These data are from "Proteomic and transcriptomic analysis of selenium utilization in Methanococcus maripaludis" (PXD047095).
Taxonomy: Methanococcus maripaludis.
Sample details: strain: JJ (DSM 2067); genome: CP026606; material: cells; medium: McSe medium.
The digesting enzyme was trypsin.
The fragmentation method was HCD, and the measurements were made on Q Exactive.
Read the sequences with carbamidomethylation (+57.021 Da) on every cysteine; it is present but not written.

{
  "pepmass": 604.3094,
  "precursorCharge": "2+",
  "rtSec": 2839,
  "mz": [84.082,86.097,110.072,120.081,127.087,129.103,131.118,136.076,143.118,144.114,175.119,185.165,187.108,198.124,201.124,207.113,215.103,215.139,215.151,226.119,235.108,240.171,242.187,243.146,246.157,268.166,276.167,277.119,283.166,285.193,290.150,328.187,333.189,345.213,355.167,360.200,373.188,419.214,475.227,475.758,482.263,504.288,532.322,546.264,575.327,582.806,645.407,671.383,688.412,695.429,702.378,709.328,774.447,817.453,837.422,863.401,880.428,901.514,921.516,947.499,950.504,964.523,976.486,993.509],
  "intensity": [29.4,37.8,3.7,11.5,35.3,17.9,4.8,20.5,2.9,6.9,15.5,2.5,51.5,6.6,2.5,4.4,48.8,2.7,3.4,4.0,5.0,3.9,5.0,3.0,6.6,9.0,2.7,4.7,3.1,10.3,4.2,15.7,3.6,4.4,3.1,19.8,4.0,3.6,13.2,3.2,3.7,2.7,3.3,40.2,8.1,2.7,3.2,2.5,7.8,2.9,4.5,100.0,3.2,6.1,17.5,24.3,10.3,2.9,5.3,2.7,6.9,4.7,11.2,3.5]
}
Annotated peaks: y6 = 709.328, a2 = 187.108, b2 = 215.103, y5 = 546.264, immonium L/I = 86.097, y7-NH3 = 863.401, immonium Y = 136.076, y3 = 360.200, b3 = 328.187, y1 = 175.119, y4 = 475.227, y8-NH3 = 976.486, y7 = 880.428, int(LK[Carbamyl]) = 285.193, y2 = 246.157, int(YA) = 235.108, int(YA-CO) = 207.113, b4-NH3 = 482.263, y8 = 993.509, y6++ = 355.167
Proposed peptide: DVLK[Carbamyl]YADNAR
Conf.: good
Mods: carbamylation on K4
Chemical formula: C51H82N16O18
Theoretical neutral mass: 1206.5993 Da
Precursor mass error: +4.1 ppm
Bonds covered: 8 of 9
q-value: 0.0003
Organism: Methanococcus maripaludis
Stretches of unproven order: D1-V2